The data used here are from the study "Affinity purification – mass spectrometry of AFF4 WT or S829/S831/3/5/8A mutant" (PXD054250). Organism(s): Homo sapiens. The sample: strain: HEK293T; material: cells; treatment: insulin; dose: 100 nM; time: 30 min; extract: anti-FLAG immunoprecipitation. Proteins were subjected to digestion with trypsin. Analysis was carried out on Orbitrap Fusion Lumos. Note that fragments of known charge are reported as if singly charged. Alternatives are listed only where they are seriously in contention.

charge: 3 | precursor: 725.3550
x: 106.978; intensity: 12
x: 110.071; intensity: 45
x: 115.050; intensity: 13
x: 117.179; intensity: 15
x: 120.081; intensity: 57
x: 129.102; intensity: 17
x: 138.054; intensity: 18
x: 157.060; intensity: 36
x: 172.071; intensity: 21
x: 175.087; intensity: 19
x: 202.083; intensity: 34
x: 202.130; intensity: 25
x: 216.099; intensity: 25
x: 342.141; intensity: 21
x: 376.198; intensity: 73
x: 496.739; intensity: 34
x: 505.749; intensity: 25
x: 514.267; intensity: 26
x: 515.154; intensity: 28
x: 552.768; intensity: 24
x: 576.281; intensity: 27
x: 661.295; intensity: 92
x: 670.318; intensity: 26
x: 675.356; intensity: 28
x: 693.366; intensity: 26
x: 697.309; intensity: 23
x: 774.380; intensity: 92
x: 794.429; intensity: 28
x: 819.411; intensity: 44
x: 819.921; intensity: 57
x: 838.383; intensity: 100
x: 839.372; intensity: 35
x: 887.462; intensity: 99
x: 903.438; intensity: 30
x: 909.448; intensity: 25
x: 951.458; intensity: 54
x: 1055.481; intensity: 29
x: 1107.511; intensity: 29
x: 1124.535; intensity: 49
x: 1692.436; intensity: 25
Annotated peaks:
110.071  imm H
376.198  y3
496.739  b9-H2O++
505.749  b9++
576.281  b5-H2O
661.295  y6-CH4SO
675.356  b6-H2O
693.366  b6
774.380  y7-CH4SO
794.429  b7
838.383  y7
887.462  y8-CH4SO
909.448  b8
951.458  y8
1107.511  b10-NH3
1124.535  b10
Top candidate: QIHQSVTDTNVILSM[+15.9949]DNSR (strong, 90%)
Modifications: oxidation on M15 | Formula: C88H148N28O34S | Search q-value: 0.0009 | Protein's organism: Homo sapiens